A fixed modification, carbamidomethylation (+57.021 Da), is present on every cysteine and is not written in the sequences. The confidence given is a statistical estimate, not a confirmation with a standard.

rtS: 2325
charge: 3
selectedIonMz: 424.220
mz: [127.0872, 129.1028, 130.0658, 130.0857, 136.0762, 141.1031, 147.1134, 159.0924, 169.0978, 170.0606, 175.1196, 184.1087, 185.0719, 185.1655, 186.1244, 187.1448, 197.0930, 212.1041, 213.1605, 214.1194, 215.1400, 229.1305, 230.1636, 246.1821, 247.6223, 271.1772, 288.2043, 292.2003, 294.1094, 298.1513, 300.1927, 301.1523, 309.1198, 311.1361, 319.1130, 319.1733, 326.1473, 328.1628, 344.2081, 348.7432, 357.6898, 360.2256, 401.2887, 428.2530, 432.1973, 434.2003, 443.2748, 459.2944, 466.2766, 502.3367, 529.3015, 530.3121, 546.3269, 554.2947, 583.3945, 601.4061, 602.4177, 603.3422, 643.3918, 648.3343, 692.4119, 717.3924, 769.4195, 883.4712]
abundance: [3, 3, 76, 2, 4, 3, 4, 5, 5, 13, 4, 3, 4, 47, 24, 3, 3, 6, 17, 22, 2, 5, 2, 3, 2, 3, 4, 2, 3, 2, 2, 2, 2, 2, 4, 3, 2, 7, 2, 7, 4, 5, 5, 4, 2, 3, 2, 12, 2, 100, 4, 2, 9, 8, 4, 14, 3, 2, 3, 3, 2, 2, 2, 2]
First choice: NVNPNWSVNVK [fairly confident]
PTMs: none
Elemental formula: C56H87N17O17
Monoisotopic mass: 1269.6466 Da
Share of listed intensity explained: 22%
Backbone bonds with an ion: 7 of 10
Measured neutral mass: 1269.638 Da
Peak labels:
- y1, 147.1134
- y2, 246.1821
- y3, 360.2256
- y4, 459.2944
- y5, 546.3269
- b2, 214.1194
- b3, 328.1628
- y1-18, 129.1028
- y1-17, 130.0857
- y5-17, 529.3015
- b2-17, 197.0930
- b3-17, 311.1361
- a2, 186.1244
- internal-SVN, 301.1523
- internal-NPN, 326.1473
- imm. W, 159.0924

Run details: Species sampled: Homo sapiens. The proteins were cleaved with trypsin. The method of fragmentation was HCD.